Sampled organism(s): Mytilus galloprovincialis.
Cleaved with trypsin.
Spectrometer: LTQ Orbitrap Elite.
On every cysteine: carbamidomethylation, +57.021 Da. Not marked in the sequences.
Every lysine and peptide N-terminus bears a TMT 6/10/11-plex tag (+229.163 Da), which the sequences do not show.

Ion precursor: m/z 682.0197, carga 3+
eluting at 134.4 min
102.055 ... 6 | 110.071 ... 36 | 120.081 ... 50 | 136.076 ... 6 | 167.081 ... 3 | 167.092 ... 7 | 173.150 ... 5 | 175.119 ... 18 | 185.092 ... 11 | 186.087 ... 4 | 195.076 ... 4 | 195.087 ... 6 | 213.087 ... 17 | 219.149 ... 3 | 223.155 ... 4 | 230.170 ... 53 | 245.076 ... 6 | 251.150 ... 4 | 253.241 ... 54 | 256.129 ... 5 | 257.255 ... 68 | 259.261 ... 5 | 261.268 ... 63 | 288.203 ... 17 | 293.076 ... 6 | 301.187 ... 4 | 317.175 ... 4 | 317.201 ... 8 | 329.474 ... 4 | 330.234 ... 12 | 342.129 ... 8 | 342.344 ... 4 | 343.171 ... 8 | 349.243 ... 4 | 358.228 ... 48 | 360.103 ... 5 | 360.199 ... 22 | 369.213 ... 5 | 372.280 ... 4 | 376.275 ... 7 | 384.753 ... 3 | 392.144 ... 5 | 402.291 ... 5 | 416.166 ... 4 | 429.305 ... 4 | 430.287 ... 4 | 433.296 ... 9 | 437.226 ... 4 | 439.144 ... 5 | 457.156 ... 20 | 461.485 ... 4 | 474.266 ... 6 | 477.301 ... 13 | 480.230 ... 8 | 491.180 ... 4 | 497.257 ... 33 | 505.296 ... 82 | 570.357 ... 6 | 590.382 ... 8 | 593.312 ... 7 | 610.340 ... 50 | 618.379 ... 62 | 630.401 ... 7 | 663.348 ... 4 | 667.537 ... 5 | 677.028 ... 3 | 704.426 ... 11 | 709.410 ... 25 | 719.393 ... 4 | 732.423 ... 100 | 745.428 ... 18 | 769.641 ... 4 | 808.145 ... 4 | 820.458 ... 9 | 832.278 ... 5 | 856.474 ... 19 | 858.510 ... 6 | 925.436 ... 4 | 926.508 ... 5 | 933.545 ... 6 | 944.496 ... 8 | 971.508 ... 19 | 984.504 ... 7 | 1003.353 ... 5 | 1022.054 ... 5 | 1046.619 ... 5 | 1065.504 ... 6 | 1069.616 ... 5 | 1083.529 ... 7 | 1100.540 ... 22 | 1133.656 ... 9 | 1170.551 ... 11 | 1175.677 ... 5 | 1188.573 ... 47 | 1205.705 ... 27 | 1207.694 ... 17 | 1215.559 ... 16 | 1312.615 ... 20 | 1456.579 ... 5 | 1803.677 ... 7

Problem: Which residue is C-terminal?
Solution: Arginine, R.

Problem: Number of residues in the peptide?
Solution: Residue count: 15.

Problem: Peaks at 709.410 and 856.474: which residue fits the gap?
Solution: With a residue mass of 147.068, phenylalanine (F) matches the gap of 147.064.

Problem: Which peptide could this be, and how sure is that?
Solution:
1. QFLNPDEDFVLHGQR	0.99

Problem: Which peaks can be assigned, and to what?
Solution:
| m/z | ion |
|---|---|
| 175.12 | y1 |
| 360.20 | y3 |
| 497.26 | y4 |
| 610.34 | y5 |
| 709.41 | y6 |
| 856.47 | y7 |
| 971.51 | y8 |
| 1100.54 | y9 |
| 1215.56 | y10 |
| 1312.62 | y11 |
| 358.23 | b1 |
| 505.30 | b2 |
| 618.38 | b3 |
| 732.42 | b4 |
| 944.50 | b6 |
| 1188.57 | b8 |
| 343.17 | y3-NH3 |
| 480.23 | y4-NH3 |
| 593.31 | y5-NH3 |
| 1083.53 | y9-NH3 |
| 1170.55 | b8-H2O |
| 330.23 | a1 |
| 477.30 | a2 |
| 590.38 | a3 |
| 704.43 | a4 |
| 167.09 | internal-HG-CO |
| 185.09 | internal-PD-CO |
| 186.09 | internal-GQ |
| 195.09 | internal-HG |
| 213.09 | internal-PD |
| 223.16 | internal-LH-CO |
| 245.08 | internal-DE |
| 251.15 | internal-LH |
| 342.13 | internal-PDE |
| 360.10 | internal-DED |
| 392.14 | internal-EDF |
| 457.16 | internal-PDED |
| 102.06 | E immonium |
| 110.07 | H immonium |
| 120.08 | F immonium |
| 230.17 | whole tag |

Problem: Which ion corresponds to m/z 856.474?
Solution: mz=856.474; ion=y7; description=the last 7 residues (FVLHGQR), charge 1+

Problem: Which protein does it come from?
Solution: Uncharacterized protein (MGAL_10B043929, A0A8B6GYH4), residues 9 to 23.

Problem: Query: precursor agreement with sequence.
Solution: Expected m/z 682.0198; deviation -0.2 ppm.

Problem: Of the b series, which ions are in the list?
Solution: b1, b2, b3, b4, b6 and b8.